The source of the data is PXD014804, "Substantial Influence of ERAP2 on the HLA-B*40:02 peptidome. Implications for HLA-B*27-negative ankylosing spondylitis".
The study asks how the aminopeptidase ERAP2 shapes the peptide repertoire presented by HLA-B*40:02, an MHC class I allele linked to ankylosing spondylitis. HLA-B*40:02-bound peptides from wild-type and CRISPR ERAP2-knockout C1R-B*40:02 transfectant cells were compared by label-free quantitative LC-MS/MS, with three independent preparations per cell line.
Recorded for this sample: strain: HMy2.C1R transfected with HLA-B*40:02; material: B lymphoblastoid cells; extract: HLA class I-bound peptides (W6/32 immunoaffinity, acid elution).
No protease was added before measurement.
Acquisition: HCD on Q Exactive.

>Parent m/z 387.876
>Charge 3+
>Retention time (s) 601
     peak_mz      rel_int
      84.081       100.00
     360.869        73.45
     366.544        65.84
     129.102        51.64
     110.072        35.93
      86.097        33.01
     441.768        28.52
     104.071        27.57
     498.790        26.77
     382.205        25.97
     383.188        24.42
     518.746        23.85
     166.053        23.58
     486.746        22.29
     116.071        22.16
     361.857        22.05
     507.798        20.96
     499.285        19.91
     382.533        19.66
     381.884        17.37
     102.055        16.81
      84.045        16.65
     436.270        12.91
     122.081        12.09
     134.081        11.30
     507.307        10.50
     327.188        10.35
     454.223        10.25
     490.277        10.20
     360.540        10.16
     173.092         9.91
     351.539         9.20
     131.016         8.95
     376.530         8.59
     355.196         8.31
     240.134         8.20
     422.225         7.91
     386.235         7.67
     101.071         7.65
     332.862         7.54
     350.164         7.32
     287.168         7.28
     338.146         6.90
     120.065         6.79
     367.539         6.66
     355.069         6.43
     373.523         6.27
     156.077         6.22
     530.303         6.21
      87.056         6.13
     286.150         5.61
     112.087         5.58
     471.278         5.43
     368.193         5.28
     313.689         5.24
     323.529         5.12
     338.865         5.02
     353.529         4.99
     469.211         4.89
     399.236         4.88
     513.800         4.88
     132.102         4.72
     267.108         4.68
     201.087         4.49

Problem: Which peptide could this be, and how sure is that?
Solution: RELARQKNM[Oxidation], probability 0.98

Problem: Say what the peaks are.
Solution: 166.053 -> y1; 382.205 -> y6++; 286.150 -> b2; 399.236 -> b3; 313.689 -> b5++; 441.768 -> b7++; 498.790 -> b8++; 490.277 -> b8-NH3++; 366.544 -> precursor-CH4SO+++; 84.045 -> immonium E-H2O; 84.081 -> immonium K-NH3; 86.097 -> immonium L/I; 87.056 -> immonium N; 101.071 -> immonium Q; 102.055 -> immonium E; 112.087 -> immonium R-NH3

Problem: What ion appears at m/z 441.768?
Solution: m/z 441.768 corresponds to b7++, i.e. the first 7 residues (RELARQK), charge 2+.

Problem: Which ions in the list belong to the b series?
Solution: b2, b3, b5, b7 and b8.